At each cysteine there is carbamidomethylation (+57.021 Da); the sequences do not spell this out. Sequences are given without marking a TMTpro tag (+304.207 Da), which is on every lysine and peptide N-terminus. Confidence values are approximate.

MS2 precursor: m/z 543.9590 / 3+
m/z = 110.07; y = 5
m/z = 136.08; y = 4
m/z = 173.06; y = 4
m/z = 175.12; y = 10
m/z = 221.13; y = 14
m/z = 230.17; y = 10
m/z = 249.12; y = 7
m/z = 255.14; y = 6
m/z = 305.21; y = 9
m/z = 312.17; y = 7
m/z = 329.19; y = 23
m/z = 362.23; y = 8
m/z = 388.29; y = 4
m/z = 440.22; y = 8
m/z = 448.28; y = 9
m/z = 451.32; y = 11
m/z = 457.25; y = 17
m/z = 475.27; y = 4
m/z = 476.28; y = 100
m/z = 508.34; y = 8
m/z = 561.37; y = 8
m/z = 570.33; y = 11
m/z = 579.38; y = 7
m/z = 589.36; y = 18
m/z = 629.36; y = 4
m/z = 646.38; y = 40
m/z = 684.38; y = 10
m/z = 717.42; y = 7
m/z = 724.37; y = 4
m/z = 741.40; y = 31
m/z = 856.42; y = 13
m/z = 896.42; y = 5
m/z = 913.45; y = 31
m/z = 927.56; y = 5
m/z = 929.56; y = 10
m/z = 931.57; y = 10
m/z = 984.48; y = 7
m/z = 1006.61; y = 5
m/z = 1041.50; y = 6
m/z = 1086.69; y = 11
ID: GGGLGQGVQGDAGPR
How sure: likely
Other contenders: GGGLGQGVQDGAGPR (long shot)
Observed mass: 1628.855 Da
Annotation for the first candidate:
* 476.28 = b3
* 646.38 = b5
* 329.19 = y3
* 589.36 = b4
* 856.42 = y9
* 175.12 = y1
* 448.28 = a3
* 305.21 = whole tag
* 362.23 = b1
* 561.37 = a4
* 312.17 = y3-NH3
* 984.48 = y10
* 255.14 = y2-NH3
* 1041.50 = y11
* 173.06 = internal GD

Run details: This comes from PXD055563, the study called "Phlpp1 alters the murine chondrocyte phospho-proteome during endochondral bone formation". In terms of species, the sample is from Mus musculus. Sample conditions: material: chondrocytes; extract: total protein (unenriched); fraction: 09. The protease here was trypsin. For these measurements the instrument was Orbitrap Fusion Lumos.